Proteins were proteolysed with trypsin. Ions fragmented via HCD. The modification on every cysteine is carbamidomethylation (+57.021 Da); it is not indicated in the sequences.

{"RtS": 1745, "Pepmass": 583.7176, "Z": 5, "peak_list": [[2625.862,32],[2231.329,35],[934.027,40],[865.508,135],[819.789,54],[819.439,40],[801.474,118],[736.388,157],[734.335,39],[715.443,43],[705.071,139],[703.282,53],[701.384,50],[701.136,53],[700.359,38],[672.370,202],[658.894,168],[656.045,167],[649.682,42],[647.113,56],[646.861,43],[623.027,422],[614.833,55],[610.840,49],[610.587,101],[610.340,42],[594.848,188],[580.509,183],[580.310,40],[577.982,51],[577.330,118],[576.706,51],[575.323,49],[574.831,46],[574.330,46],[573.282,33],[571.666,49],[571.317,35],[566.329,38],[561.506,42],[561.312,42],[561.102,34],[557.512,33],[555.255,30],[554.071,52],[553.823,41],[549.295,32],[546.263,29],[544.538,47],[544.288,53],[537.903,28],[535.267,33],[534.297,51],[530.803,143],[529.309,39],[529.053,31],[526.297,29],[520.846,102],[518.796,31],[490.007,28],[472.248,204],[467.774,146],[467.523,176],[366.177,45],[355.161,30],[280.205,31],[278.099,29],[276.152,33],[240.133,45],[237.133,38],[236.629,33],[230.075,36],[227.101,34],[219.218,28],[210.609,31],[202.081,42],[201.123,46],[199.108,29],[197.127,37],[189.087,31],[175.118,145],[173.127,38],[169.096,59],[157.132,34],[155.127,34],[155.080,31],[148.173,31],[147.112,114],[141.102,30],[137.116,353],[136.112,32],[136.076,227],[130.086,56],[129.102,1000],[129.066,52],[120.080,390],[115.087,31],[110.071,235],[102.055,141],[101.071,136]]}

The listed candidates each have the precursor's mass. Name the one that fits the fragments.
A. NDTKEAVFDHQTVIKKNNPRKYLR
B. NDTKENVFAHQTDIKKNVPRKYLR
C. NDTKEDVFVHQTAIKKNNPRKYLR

Answer: C

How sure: 0.99
Fragment matches: y1 at 175.12, y8^2+ at 530.80, y9^2+ at 594.85, y10^2+ at 658.89, y11^2+ at 715.44, y13^2+ at 801.47, y14^2+ at 865.51, y15^2+ at 934.03, y15^3+ at 623.03, y16^3+ at 656.05, y17^3+ at 705.07, y20^3+ at 819.44, y22^5+ at 537.90, b2 at 230.08, b6 at 703.28, b13-H2O^2+ at 734.34, a2 at 202.08, prec-NH3^5+ at 580.31, Q immonium at 101.07, E immonium at 102.06, H immonium at 110.07, F immonium at 120.08, Y immonium at 136.08